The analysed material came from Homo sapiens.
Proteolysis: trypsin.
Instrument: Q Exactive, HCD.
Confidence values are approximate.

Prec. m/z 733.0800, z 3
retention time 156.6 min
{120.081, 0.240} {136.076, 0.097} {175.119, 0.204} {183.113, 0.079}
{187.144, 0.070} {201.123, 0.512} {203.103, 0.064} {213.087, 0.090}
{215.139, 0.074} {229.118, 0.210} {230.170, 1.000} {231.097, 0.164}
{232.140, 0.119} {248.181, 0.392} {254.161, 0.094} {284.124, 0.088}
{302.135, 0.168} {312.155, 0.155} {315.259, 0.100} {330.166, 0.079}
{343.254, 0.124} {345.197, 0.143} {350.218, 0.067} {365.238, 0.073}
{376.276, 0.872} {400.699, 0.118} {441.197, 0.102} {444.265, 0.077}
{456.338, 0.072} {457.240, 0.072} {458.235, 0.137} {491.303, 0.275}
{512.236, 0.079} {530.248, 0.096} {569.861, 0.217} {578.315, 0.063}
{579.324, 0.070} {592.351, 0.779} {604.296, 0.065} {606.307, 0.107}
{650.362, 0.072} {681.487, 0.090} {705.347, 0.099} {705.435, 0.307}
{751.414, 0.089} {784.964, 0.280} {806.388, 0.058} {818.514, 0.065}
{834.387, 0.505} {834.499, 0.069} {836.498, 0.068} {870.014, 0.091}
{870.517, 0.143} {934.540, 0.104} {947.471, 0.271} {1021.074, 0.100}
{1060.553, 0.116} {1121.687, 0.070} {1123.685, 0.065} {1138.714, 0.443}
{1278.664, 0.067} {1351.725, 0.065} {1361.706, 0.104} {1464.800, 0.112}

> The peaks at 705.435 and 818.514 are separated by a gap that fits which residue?
That is a gap of 113.079, so it matches leucine or isoleucine (L/I) (residue mass 113.084).

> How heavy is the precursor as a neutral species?
The neutral mass is 2196.218 Da, from (m/z − 1.00728) × 3.

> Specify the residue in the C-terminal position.
Residue: lysine (K).

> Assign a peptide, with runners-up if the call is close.
#1 DLTEAVPRLPGETLITDK(tmt)	near certain

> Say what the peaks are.
a2 201.12
b2 229.12
intact tag 230.17
int(PGE) 284.12
int(TEA) 302.14
b3-H2O 312.16
b3 330.17
y1 376.28
b4-H2O 441.20
y2 491.30
b5-H2O 512.24
b5 530.25
y3 592.35
int(PRLPGE) 650.36
y4 705.44
y12^2 784.96
y5 818.51
y13^2 834.50
y14^2 870.01
y14^2 13C 870.52
y15^2 934.54
b12 1278.66
b13-H2O 1361.71

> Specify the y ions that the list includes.
y1, y2, y3, y4, y5, y12, y13, y14 and y15.

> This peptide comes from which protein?
Myotubularin (MTM1, Q13496), residues 30 to 47.